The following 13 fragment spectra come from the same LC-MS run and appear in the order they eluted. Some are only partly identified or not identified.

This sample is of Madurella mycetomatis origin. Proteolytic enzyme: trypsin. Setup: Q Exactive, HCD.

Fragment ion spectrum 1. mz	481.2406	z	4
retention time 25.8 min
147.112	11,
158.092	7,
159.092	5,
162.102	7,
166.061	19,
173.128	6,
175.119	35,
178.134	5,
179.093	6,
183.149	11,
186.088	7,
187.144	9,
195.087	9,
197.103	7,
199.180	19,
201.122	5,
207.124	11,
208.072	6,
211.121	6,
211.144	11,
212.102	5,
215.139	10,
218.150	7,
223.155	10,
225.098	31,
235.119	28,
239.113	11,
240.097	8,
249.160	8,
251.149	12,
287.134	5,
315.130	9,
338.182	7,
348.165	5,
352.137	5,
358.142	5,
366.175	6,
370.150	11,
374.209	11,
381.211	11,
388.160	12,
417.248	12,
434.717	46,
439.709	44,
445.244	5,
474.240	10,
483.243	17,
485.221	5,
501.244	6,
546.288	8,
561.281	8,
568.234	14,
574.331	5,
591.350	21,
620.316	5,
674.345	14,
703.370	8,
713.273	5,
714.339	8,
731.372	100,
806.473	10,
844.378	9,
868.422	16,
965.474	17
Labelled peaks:
  175.119 y(1) +R
  417.248 y(3) +IE
  546.288 y(4) +E
  674.345 y(5) +Q
  731.372 y(6) +G
  868.422 y(7) +H
  434.717 y(7) 2+
  965.474 y(8) +P
  483.243 y(8) 2+
  158.092 y(1)-NH3
  287.134 y(2)-NH3
  714.339 y(6)-NH3
  474.240 y(8)-H2O 2+
  199.180 a(2)
  315.130 int GQE
  338.182 int SHL
  366.175 int HLD
  370.150 int YSH-H2O
  388.160 int YSH
  501.244 int LYSH
First choice: ILYSHLDDPHGQEIER
Match probability: 0.90

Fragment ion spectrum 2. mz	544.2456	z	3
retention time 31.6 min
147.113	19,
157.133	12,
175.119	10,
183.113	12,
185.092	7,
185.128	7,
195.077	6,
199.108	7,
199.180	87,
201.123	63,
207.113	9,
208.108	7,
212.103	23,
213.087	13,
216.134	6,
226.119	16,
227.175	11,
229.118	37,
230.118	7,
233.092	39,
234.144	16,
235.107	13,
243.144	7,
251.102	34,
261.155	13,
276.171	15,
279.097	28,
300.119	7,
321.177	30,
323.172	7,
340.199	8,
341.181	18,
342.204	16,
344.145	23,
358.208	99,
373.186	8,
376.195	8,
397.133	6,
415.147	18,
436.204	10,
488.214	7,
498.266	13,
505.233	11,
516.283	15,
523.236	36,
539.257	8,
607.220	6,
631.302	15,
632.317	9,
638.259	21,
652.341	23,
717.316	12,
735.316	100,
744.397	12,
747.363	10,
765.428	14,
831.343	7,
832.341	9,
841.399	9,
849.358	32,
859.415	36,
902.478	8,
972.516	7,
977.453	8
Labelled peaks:
  147.113 y(1) +K
  234.144 y(2) +S
  321.177 y(3) +S
  436.204 y(4) +D
  523.236 y(5) +S
  638.259 y(6) +D
  735.316 y(7) +P
  849.358 y(8) +N
  977.453 y(9) +K
  279.097 b(2) +YD
  216.134 y(2)-H2O
  831.343 y(8)-H2O
  251.102 a(2)
  300.119 int PDS
  340.199 int KNP
  344.145 int DLD
  415.147 int PDSD
First choice: YDLDFKNPDSDSSK
Match probability: 0.99

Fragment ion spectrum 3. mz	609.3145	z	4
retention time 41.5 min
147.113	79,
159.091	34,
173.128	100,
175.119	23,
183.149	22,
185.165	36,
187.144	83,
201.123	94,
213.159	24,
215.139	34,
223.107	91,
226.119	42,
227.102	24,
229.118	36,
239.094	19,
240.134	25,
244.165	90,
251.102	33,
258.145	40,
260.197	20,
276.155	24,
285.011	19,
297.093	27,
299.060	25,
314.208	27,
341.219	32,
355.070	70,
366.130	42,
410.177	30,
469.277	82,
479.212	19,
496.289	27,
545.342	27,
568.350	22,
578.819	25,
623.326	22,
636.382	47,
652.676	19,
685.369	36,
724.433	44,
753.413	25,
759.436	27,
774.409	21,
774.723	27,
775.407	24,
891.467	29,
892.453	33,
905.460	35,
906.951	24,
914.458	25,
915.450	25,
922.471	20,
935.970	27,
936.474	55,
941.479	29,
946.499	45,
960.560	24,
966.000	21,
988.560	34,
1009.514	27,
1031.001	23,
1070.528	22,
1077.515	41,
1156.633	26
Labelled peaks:
  147.113 y(1) +K
  276.155 y(2) +E
  652.676 y(17) 3+
  201.123 b(2) +IS
  479.212 b(4) +YD
  906.951 b(16) 2+
  258.145 y(2)-H2O
  173.128 a(2)
First choice: ISYDLVIDRDSPRPGQQAFEK
Match probability: 0.90

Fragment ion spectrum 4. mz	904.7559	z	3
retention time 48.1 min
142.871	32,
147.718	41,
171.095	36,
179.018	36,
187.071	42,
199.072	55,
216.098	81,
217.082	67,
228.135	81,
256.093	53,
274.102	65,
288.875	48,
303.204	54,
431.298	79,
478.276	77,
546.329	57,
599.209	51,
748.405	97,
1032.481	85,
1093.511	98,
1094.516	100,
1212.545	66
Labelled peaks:
  303.204 y(3) +VGK
  431.298 y(4) +K
  546.329 y(5) +D
  748.405 y(7) +AM
  1093.511 y(10) +SEE
  228.135 b(2) +LN
  478.276 b(4) +IH
  1032.481 b(8)
  187.071 int GE
  199.072 int ES-H2O
  216.098 int SQ
  217.082 int ES
  256.093 int SGE-H2O
  274.102 int SGE
  1094.516 y(10) isotope
First choice: LNIHFDEYSGESQVSEEAMDKVGK
Match probability: 0.90

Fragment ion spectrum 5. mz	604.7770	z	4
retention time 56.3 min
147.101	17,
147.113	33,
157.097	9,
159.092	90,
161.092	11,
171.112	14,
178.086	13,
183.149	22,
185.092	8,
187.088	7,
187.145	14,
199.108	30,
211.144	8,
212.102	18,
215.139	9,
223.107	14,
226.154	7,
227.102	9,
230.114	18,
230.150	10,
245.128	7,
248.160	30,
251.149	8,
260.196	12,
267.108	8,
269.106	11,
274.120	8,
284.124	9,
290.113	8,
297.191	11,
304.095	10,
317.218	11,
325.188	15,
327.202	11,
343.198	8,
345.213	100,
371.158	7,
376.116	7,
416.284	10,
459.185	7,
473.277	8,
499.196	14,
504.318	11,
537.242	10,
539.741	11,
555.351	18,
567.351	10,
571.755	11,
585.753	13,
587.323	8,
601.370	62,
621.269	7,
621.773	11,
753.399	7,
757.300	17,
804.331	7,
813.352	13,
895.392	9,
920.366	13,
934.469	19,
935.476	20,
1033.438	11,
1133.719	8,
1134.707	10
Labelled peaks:
  147.113 y(1) +K
  248.160 y(2) +T
  345.213 y(3) +P
  555.351 y(5) +PI
  1033.438 b(9)
  585.753 b(10) 2+ +H
  621.269 b(11) 2+ +A
  230.150 y(2)-H2O
  327.202 y(3)-H2O
  290.113 b(3)-H2O
  223.107 a(2)
  304.095 int MGD
  159.092 W immonium
  621.773 b(11) 2+ isotope
First choice: YSGVC(cam)HTDLHAMMGDWPIPTK
Match probability: 0.90

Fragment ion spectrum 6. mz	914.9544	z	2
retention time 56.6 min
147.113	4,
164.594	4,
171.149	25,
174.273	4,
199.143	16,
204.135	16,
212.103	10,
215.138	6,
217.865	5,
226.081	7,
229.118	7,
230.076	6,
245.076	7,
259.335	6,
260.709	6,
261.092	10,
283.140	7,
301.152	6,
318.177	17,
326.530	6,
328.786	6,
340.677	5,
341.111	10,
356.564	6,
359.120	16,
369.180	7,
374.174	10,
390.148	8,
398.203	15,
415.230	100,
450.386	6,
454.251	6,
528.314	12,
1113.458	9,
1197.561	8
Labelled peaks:
  147.113 y(1) +K
  204.135 y(2) +G
  318.177 y(3) +N
  415.230 y(4) +P
  528.314 y(5) +I
  199.143 b(2) +VV
  301.152 y(3)-NH3
  398.203 y(4)-NH3
  171.149 a(2)
  212.103 int PN
  229.118 int VE
  230.076 int ND
  245.076 int DE
  261.092 int EM
  341.111 int END-H2O
  359.120 int END
  374.174 int LEM
First choice: VVENDELEMEIIPNGK
Match probability: 0.90

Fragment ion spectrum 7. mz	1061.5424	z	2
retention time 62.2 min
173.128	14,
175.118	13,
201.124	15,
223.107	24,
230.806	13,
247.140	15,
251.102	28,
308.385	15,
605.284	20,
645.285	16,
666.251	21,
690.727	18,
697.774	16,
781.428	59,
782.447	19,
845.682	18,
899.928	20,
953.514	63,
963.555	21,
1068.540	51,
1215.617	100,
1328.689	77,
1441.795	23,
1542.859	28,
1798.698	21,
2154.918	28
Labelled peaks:
  175.118 y(1) +R
  781.428 y(7)
  953.514 y(9) +TA
  1068.540 y(10) +D
  1215.617 y(11) +F
  1328.689 y(12) +I
  1441.795 y(13) +I
  201.124 b(2) +SL
  173.128 a(2)
  223.107 int SY-CO
  251.102 int SY
First choice: SLSYETIIFDTAPTGHTLR
Match probability: 0.90

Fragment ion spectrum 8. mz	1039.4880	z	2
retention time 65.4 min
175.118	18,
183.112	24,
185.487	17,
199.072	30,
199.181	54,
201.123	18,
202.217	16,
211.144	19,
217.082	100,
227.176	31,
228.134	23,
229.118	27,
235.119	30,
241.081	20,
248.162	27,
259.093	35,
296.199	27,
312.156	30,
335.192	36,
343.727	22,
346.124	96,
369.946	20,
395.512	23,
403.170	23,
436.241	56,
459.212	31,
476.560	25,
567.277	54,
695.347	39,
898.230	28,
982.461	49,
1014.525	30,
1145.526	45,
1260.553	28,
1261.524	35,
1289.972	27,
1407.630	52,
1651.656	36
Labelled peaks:
  248.162 y(2) +TK
  335.192 y(3) +S
  436.241 y(4) +T
  567.277 y(5) +M
  695.347 y(6) +Q
  982.461 y(9) +SAE
  1145.526 y(10) +Y
  1260.553 y(11) +D
  1407.630 y(12) +F
  227.176 b(2) +LL
  296.199 b(3)-H2O
  199.181 a(2)
  346.124 int SEE
  459.212 int LSEE
First choice: LLSEEVFDYSAEQMTSTK
Match probability: 0.99

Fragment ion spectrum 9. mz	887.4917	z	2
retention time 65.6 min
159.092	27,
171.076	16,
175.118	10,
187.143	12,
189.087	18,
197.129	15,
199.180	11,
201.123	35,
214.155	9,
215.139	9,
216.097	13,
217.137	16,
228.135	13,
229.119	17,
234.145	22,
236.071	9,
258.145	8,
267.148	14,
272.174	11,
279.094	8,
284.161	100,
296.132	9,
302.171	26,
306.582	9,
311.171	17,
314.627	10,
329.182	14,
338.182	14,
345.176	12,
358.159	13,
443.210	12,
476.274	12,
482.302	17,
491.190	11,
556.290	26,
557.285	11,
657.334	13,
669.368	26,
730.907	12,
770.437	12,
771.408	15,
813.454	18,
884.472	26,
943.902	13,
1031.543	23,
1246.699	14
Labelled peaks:
  234.145 y(2) +SK
  476.274 y(4) +IE
  813.454 y(7) +SHL
  884.472 y(8) +A
  1031.543 y(9) +F
  189.087 b(2) +ST
  302.171 b(3) +L
  345.176 y(3)-H2O
  171.076 b(2)-H2O
  284.161 b(3)-H2O
  311.171 int INT-H2O
  329.182 int INT
  338.182 int SHL
First choice: STLINTIFASHLIESK
Match probability: 0.90

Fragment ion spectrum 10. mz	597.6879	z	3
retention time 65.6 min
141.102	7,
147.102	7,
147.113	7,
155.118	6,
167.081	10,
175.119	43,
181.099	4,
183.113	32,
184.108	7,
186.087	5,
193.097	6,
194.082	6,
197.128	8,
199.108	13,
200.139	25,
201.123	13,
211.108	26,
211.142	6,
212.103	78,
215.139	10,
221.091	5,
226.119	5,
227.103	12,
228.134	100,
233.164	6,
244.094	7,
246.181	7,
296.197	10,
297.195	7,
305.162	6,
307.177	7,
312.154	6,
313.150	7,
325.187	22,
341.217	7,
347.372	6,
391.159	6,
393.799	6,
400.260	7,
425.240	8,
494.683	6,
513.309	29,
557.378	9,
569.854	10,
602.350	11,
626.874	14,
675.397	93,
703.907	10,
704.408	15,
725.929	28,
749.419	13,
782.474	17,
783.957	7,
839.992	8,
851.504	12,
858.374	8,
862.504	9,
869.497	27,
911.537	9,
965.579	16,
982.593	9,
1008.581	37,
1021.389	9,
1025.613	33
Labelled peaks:
  175.119 y(1) +R
  557.378 y(4) +LIR
  400.260 y(6) 2+ +LE
  1025.613 y(8) +PE
  513.309 y(8) 2+
  569.854 y(9) 2+ +L
  626.874 y(10) 2+ +N
  675.397 y(11) 2+ +P
  725.929 y(12) 2+ +T
  782.474 y(13) 2+ +I
  228.134 b(2) +LN
  341.217 b(3) +I
  911.537 y(7)-NH3
  1008.581 y(8)-NH3
  211.108 b(2)-NH3
  425.240 b(4)-NH3
  749.419 b(7)-NH3
  200.139 a(2)
  181.099 int TP-H2O
  184.108 int PN-CO
  197.128 int IT-H2O
  199.108 int TP
  211.142 int LP
  212.103 int PN
  215.139 int IT
  227.103 int PE
  313.150 int TPN
  325.187 int PNL
First choice: LNITPNLPELELIRR
Match probability: 0.99

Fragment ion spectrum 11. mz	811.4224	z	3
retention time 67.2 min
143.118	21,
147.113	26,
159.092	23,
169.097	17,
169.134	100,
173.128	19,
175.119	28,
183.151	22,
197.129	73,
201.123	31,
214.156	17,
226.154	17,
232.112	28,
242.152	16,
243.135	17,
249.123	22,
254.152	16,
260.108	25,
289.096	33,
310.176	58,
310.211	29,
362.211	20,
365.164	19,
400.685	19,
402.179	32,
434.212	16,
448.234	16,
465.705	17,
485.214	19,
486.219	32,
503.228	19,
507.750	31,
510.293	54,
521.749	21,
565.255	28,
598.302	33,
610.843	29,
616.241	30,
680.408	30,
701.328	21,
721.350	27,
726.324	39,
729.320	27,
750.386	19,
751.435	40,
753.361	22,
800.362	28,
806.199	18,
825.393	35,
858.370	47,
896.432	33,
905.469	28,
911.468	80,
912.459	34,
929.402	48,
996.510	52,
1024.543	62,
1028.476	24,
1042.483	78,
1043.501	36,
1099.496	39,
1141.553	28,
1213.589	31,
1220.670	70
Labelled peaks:
  147.113 y(1) +K
  310.176 y(2) +Y
  510.293 y(4) +TV
  680.408 y(6) +GI
  751.435 y(7) +A
  911.468 y(8) +C(cam)
  1024.543 y(9) +L
  1220.670 y(11) +PV
  610.843 y(11) 2+
  729.320 b(6)
  365.164 b(6) 2+
  1042.483 b(9) +LEA
  521.749 b(9) 2+
  1141.553 b(10) +V
  825.393 b(7)-NH3
  896.432 b(17)-H2O 2+
  183.151 a(2)
  701.328 a(6)
  242.152 int AVA
  289.096 int C(cam)AG
  310.211 int PVL
  402.179 int LC(cam)AG
  598.302 int PVLC(cam)AG
  616.241 int PKDC(cam)D
First choice: IPKDC(cam)DLEAVAPVLC(cam)AGITVYK
Match probability: 0.98

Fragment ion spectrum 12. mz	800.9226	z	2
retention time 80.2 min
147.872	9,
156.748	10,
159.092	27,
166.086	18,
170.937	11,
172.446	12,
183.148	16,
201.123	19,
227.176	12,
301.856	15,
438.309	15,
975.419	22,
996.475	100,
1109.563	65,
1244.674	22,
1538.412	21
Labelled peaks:
  996.475 y(8)
  1109.563 y(9) +I
  201.123 int LS
  227.176 int II
First choice: HQIIILSDEVYDR
Match probability: 0.60

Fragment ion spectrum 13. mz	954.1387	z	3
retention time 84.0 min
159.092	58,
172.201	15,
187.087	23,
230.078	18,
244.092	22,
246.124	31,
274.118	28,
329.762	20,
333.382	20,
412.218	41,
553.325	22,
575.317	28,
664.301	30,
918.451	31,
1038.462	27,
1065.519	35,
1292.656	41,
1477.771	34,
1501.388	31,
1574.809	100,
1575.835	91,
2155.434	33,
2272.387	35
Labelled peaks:
  575.317 y(5)
  918.451 y(8) +EVD
  1065.519 y(9) +F
  1292.656 y(11) +NL
  1477.771 y(13) +GK
  1574.809 y(14) +P
  274.118 b(2) +SW
  246.124 a(2)
  244.092 int QD
  159.092 W immonium
First choice: SWQDAIQDGWVPGKNLFEVDEAISR
Match probability: 0.90